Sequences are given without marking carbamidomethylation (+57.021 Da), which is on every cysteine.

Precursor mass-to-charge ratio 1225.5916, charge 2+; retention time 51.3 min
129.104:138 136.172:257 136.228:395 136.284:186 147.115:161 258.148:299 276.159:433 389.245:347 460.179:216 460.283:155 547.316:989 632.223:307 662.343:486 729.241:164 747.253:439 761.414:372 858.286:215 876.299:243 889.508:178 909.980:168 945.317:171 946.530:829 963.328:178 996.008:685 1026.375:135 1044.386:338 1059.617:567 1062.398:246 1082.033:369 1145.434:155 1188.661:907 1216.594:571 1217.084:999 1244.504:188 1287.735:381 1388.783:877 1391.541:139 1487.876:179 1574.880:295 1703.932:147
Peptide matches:
* TGEGDGDDESVTVELGKVDSAIEK [0.99]
PTMs: none
Monoisotopic mass: 2449.1344 Da
Error: +14.0 ppm
Protein's organism: Carnobacterium maltaromaticum
Observed mass: 2449.169 Da
Assignments:
y1-18: 129.104
y1: 147.115
y2-18: 258.148
y2: 276.159
y3: 389.245
y4: 460.283
y5: 547.316
b7: 632.223
y6: 662.343
b8-18: 729.241
b8: 747.253
y7: 761.414
b9-18: 858.286
b9: 876.299
y8: 889.508
y17(2+): 909.980
b10-18: 945.317
y9: 946.530
b10: 963.328
y19(2+): 996.008
b11-18: 1044.386
y10: 1059.617
b11: 1062.398
y21(2+): 1082.033
b12-18: 1145.434
y11: 1188.661
parent-18(2+): 1216.594
parent-17(2+): 1217.084
b13-18: 1244.504
y12: 1287.735
y13: 1388.783
y15: 1574.880
y16: 1703.932

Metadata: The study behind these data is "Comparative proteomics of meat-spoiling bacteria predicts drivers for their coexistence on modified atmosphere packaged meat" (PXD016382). Conditions of this sample: material: bacterial cells; medium: meat simulation medium; time: exponential growth phase. The peptides come from proteins digested with trypsin. Spectra were acquired by HCD fragmentation; the instrument was Q Exactive HF-X.